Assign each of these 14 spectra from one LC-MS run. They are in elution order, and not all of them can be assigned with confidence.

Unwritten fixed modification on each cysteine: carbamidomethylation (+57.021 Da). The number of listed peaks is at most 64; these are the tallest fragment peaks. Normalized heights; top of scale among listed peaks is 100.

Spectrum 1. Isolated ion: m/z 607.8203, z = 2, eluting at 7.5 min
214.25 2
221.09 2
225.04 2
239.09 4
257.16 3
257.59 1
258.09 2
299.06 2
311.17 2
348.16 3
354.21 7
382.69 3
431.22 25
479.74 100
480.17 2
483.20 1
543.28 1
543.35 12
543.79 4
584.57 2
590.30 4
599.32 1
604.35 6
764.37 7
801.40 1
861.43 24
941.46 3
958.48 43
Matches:
  AGKPPCGATK[Lactyl]R [more likely than not, 75%]
Explained peaks:
214.25 2 ?
221.09 2 ?
225.04 2 ?
239.09 4 ?
257.16 3 b(3)
257.59 1 ?
258.09 2 PC internal
299.06 2 ?
311.17 2 ?
348.16 3 ?
354.21 7 b(4)
382.69 3 y(6)^2
431.22 25 y(7)^2
479.74 100 y(8)^2
480.17 2 ?
483.20 1 PPCGA internal
543.28 1 ?
543.35 12 ?
543.79 4 y(9)^2
584.57 2 ?
590.30 4 ?
599.32 1 ?
604.35 6 y(5)
764.37 7 y(6)
801.40 1 ?
861.43 24 y(7)
941.46 3 y(8)-NH3
958.48 43 y(8)

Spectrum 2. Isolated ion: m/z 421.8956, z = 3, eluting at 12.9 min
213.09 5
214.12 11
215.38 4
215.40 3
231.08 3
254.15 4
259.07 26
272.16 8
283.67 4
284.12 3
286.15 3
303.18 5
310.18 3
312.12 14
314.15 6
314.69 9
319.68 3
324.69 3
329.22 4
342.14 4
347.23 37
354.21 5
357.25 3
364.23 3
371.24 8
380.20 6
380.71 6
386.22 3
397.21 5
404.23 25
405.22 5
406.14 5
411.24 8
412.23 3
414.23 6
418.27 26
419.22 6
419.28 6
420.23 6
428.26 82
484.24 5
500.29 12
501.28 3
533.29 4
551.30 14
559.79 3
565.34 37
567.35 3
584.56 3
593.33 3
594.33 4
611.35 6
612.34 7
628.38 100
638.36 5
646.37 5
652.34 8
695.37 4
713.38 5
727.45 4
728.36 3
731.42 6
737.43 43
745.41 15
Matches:
  K[Lactyl]PGEKTFTQR [less likely, 25%]
  KPGEK[Lactyl]TFTQR [less likely, 15%]
Explained peaks for the first candidate:
213.09 5 ?
214.12 11 ?
215.38 4 ?
215.40 3 ?
231.08 3 ?
254.15 4 ?
259.07 26 ?
272.16 8 ?
283.67 4 ?
284.12 3 ?
286.15 3 y(2)-NH3
303.18 5 y(2)
310.18 3 ?
312.12 14 ?
314.15 6 ?
314.69 9 ?
319.68 3 ?
324.69 3 ?
329.22 4 ?
342.14 4 ?
347.23 37 ?
354.21 5 ?
357.25 3 ?
364.23 3 ?
371.24 8 ?
380.20 6 ?
380.71 6 ?
386.22 3 ?
397.21 5 ?
404.23 25 y(3)
405.22 5 ?
406.14 5 ?
411.24 8 ?
412.23 3 ?
414.23 6 ?
418.27 26 ?
419.22 6 ?
419.28 6 ?
420.23 6 ?
428.26 82 ?
484.24 5 b(4)
500.29 12 ?
501.28 3 ?
533.29 4 y(4)-H2O
551.30 14 y(4)
559.79 3 ?
565.34 37 ?
567.35 3 ?
584.56 3 ?
593.33 3 ?
594.33 4 b(5)-H2O
611.35 6 ?
612.34 7 b(5)
628.38 100 ?
638.36 5 ?
646.37 5 ?
652.34 8 y(5)
695.37 4 b(6)-H2O
713.38 5 b(6)
727.45 4 ?
728.36 3 ?
731.42 6 ?
737.43 43 ?
745.41 15 ?

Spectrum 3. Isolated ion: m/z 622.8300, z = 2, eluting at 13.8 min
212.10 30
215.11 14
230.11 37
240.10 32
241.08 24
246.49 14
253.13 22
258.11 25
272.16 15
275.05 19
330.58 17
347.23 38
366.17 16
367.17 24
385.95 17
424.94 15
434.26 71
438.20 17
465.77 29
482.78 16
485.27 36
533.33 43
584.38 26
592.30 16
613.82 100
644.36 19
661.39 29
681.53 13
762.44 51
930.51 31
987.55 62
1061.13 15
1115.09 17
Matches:
  QEGPATQVSK[Lactyl]K [more likely than not, 65%]
  QEGPATQVSKK[Lactyl] [less likely, 10%]
Explained peaks for the first candidate:
212.10 30 ?
215.11 14 ?
230.11 37 a(2)
240.10 32 b(2)-H2O
241.08 24 b(2)-NH3
246.49 14 ?
253.13 22 ?
258.11 25 b(2)
272.16 15 ?
275.05 19 ?
330.58 17 ?
347.23 38 y(2)
366.17 16 ?
367.17 24 ?
385.95 17 ?
424.94 15 ?
434.26 71 y(3)
438.20 17 ?
465.77 29 y(8)^2
482.78 16 ?
485.27 36 y(9)-H2O^2
533.33 43 y(4)
584.38 26 ?
592.30 16 ?
613.82 100 parent-H2O^2
644.36 19 y(5)-NH3
661.39 29 y(5)
681.53 13 ?
762.44 51 y(6)
930.51 31 ?
987.55 62 y(9)
1061.13 15 ?
1115.09 17 ?

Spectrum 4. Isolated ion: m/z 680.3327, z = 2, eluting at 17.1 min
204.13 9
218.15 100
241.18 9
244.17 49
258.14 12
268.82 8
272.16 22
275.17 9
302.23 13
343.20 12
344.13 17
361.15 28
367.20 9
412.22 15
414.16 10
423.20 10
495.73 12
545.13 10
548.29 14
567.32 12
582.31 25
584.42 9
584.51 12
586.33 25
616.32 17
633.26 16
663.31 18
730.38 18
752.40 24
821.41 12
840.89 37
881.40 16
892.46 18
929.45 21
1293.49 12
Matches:
  TGSNAAQYK[Lactyl]YGK [about even, 40%]
Explained peaks:
204.13 9 y(2)
218.15 100 ?
241.18 9 ?
244.17 49 ?
258.14 12 ?
268.82 8 ?
272.16 22 ?
275.17 9 ?
302.23 13 ?
343.20 12 ?
344.13 17 ?
361.15 28 ?
367.20 9 y(3)
412.22 15 ?
414.16 10 b(5)-NH3
423.20 10 ?
495.73 12 ?
545.13 10 ?
548.29 14 ?
567.32 12 y(4)
582.31 25 ?
584.42 9 ?
584.51 12 ?
586.33 25 ?
616.32 17 ?
633.26 16 ?
663.31 18 ?
730.38 18 y(5)
752.40 24 ?
821.41 12 ?
840.89 37 ?
881.40 16 ?
892.46 18 ?
929.45 21 ?
1293.49 12 ?

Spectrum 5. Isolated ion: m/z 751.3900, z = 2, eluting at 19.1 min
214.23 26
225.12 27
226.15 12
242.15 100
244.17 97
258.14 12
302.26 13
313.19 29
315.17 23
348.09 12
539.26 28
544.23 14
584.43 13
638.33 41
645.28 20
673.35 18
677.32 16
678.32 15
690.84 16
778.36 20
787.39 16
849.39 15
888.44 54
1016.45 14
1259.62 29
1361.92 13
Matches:
  LQASNVTNK[Lactyl]NDPK selected as M+1 [highly likely, 90%]
Source protein: RNA-binding protein Raly (RALY, Q9UKM9)
Explained peaks:
214.23 26 ?
225.12 27 b(2)-NH3
226.15 12 y(2)-H2O
242.15 100 b(2)
244.17 97 y(2)
258.14 12 ?
302.26 13 ?
313.19 29 b(3)
315.17 23 NK[Lactyl] internal
348.09 12 ?
539.26 28 ?
544.23 14 ?
584.43 13 ?
638.33 41 ?
645.28 20 ?
673.35 18 y(5)
677.32 16 ?
678.32 15 ?
690.84 16 ?
778.36 20 ?
787.39 16 y(6)
849.39 15 ?
888.44 54 y(7)
1016.45 14 ?
1259.62 29 y(11)
1361.92 13 ?

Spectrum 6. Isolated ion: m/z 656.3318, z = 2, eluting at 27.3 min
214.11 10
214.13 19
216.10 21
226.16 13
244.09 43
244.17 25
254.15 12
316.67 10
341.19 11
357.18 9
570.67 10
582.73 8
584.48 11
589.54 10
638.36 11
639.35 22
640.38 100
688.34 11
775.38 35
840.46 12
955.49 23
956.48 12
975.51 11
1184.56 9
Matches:
  NEIDAEPPAK[Lactyl]R [about even, 40%]
Explained peaks:
214.11 10 ?
214.13 19 ?
216.10 21 a(2)
226.16 13 ?
244.09 43 b(2)
244.17 25 ?
254.15 12 ?
316.67 10 ?
341.19 11 ?
357.18 9 b(3)
570.67 10 ?
582.73 8 ?
584.48 11 ?
589.54 10 ?
638.36 11 ?
639.35 22 ?
640.38 100 y(5)
688.34 11 ?
775.38 35 ?
840.46 12 y(7)
955.49 23 y(8)
956.48 12 ?
975.51 11 ?
1184.56 9 ?

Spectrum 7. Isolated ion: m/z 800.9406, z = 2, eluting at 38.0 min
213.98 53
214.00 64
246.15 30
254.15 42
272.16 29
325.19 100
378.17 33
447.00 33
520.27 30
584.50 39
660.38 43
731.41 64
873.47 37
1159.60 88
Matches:
  ALSAVSAQAAAAQK[Lactyl]NK [less likely, 35%]
Explained peaks:
213.98 53 ?
214.00 64 ?
246.15 30 ?
254.15 42 b(3)-H2O
272.16 29 b(3)
325.19 100 b(4)-H2O
378.17 33 ?
447.00 33 ?
520.27 30 ?
584.50 39 ?
660.38 43 y(5)
731.41 64 y(6)
873.47 37 y(8)
1159.60 88 y(11)

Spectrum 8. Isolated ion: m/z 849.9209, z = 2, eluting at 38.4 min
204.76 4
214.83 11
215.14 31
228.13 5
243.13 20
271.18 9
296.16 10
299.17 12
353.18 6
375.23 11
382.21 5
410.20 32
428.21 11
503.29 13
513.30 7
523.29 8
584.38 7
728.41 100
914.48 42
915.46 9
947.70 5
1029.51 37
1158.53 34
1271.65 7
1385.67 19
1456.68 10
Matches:
  ELAGGLEDGEPQQK[Lactyl]R [highly likely, 90%]
Source protein: Zinc phosphodiesterase ELAC protein 2 (ELAC2, Q9BQ52)
Explained peaks:
204.76 4 ?
214.83 11 ?
215.14 31 a(2)
228.13 5 GGL internal
243.13 20 b(2)
271.18 9 ?
296.16 10 b(3)-H2O
299.17 12 LAGG internal
353.18 6 b(4)-H2O
375.23 11 y(2)
382.21 5 ?
410.20 32 b(5)-H2O
428.21 11 b(5)
503.29 13 y(3)
513.30 7 ?
523.29 8 b(6)-H2O
584.38 7 ?
728.41 100 y(5)
914.48 42 y(7)
915.46 9 ?
947.70 5 ?
1029.51 37 y(8)
1158.53 34 y(9)
1271.65 7 ?
1385.67 19 y(12)
1456.68 10 ?

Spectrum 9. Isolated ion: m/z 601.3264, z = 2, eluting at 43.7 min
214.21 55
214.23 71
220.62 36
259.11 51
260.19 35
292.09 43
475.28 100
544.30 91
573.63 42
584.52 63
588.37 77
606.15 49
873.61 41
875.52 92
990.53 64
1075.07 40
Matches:
  NPDSK[Lactyl]LSQLK [highly likely, 90%]
Source protein: Nucleosome-remodeling factor subunit BPTF (BPTF, Q12830)
Explained peaks:
214.21 55 ?
214.23 71 ?
220.62 36 ?
259.11 51 ?
260.19 35 y(2)
292.09 43 ?
475.28 100 y(4)
544.30 91 y(9)^2
573.63 42 ?
584.52 63 ?
588.37 77 y(5)
606.15 49 ?
873.61 41 ?
875.52 92 y(7)
990.53 64 y(8)
1075.07 40 ?

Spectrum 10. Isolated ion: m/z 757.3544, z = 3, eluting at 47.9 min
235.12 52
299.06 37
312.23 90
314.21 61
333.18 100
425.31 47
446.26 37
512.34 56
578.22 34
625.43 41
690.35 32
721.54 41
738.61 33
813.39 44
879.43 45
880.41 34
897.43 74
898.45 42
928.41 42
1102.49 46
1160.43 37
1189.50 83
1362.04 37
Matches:
  HPTTPSSTAK[Lactyl]SSSDSFEQFR selected as M+1 [about even, 40%]
Explained peaks:
235.12 52 b(2)
299.06 37 ?
312.23 90 ?
314.21 61 ?
333.18 100 ?
425.31 47 ?
446.26 37 ?
512.34 56 ?
578.22 34 ?
625.43 41 ?
690.35 32 ?
721.54 41 ?
738.61 33 ?
813.39 44 y(6)
879.43 45 ?
880.41 34 b(9)
897.43 74 ?
898.45 42 ?
928.41 42 y(7)
1102.49 46 y(9)
1160.43 37 ?
1189.50 83 y(10)
1362.04 37 ?

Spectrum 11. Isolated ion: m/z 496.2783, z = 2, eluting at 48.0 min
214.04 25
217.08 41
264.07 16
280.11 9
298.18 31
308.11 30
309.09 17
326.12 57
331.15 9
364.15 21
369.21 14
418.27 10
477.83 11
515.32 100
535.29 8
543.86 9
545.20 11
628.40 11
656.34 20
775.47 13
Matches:
  TDFLPK[Lactyl]AK [highly likely, 85%]
Source protein: Telomere-associated protein RIF1 (RIF1, Q5UIP0)
Explained peaks:
214.04 25 ?
217.08 41 b(2)
264.07 16 ?
280.11 9 ?
298.18 31 PK[Lactyl] internal
308.11 30 ?
309.09 17 ?
326.12 57 ?
331.15 9 ?
364.15 21 b(3)
369.21 14 PK[Lactyl]A internal
418.27 10 y(3)
477.83 11 ?
515.32 100 y(4)
535.29 8 ?
543.86 9 ?
545.20 11 ?
628.40 11 y(5)
656.34 20 ?
775.47 13 y(6)

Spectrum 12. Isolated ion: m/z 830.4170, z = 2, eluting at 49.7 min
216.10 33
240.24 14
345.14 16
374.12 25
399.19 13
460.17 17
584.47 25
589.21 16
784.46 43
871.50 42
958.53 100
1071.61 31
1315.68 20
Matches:
  SQEDEISSPVNK[Lactyl]VR [highly likely, 85%]
Source protein: Telomere-associated protein RIF1 (RIF1, Q5UIP0)
Explained peaks:
216.10 33 b(2)
240.24 14 ?
345.14 16 b(3)
374.12 25 EDE internal
399.19 13 ?
460.17 17 b(4)
584.47 25 ?
589.21 16 b(5)
784.46 43 y(6)
871.50 42 y(7)
958.53 100 y(8)
1071.61 31 y(9)
1315.68 20 y(11)

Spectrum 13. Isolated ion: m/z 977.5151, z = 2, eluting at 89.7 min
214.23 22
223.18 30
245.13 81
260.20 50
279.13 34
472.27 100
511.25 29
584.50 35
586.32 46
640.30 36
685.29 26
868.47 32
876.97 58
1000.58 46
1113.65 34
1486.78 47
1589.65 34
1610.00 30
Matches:
  SNPGLNEEITK[Lactyl]LNPDIK [less likely, 35%]
Explained peaks:
214.23 22 ?
223.18 30 ?
245.13 81 ?
260.20 50 y(2)
279.13 34 ?
472.27 100 y(4)
511.25 29 ?
584.50 35 ?
586.32 46 y(5)
640.30 36 ?
685.29 26 ?
868.47 32 y(15)-NH3^2
876.97 58 y(15)^2
1000.58 46 y(8)
1113.65 34 y(9)
1486.78 47 ?
1589.65 34 ?
1610.00 30 ?

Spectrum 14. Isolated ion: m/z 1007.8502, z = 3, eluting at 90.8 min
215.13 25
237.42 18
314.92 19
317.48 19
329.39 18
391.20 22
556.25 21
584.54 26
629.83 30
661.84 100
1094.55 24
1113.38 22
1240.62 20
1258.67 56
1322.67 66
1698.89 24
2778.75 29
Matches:
  K[Lactyl]PKNENPVDYTVQIPPSTTYAITPM[Oxidation]K selected as M+1 [less likely, 30%]
  KPK[Lactyl]NENPVDYTVQIPPSTTYAITPM[Oxidation]K selected as M+1 [less likely, 10%]
Explained peaks for the first candidate:
215.13 25 ?
237.42 18 ?
314.92 19 ?
317.48 19 ?
329.39 18 ?
391.20 22 y(3)
556.25 21 ?
584.54 26 ?
629.83 30 ?
661.84 100 y(12)^2
1094.55 24 b(9)
1113.38 22 ?
1240.62 20 ?
1258.67 56 y(12)-CH4SO
1322.67 66 y(12)
1698.89 24 b(14)
2778.75 29 ?

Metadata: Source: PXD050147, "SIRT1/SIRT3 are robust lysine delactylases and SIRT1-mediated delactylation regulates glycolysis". Sample from Homo sapiens. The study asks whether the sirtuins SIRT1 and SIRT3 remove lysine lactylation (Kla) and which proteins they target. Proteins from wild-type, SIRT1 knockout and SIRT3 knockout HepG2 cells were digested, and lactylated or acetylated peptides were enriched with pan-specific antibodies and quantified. Sample details: strain: HepG2; material: cells; health: hepatoblastoma; genotype: SIRT1 knockout; extract: lysine lactylation peptide enrichment (pan anti-Kla). Digestion: trypsin. MS instrument: Q Exactive HF | fragmentation: HCD.